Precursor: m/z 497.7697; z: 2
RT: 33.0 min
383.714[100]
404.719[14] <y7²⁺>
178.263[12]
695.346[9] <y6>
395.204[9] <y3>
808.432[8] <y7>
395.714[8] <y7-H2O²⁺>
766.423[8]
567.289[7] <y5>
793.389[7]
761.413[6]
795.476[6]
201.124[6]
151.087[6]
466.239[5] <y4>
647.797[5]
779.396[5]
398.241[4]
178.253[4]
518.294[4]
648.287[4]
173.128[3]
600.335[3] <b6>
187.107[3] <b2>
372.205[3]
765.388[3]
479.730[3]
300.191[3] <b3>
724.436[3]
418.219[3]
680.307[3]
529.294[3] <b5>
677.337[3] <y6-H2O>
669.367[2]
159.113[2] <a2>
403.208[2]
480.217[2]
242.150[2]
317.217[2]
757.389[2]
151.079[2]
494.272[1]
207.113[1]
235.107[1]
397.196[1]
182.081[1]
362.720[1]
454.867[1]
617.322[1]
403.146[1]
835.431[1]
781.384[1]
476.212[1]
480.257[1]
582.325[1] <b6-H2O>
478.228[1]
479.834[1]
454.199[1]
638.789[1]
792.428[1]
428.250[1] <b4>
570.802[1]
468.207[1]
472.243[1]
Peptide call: SVIQTAGYR
Confidence: 0.99
Mods: none; Error: +0.5 ppm; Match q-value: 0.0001; Protein: Lethal(3)malignant brain tumor-like protein 2 (L3MBTL2, Q969R5); Position in protein: 234-242

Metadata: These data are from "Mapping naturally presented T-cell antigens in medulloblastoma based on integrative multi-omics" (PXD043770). Sample source (organism): Homo sapiens. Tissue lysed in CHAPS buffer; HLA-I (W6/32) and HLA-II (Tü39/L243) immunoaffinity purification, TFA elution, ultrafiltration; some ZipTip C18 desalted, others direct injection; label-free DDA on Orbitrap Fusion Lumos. Was there a digestion step? No, the peptides were measured without protease treatment. The spectra come from Orbitrap Fusion Lumos, and fragmentation was by CID.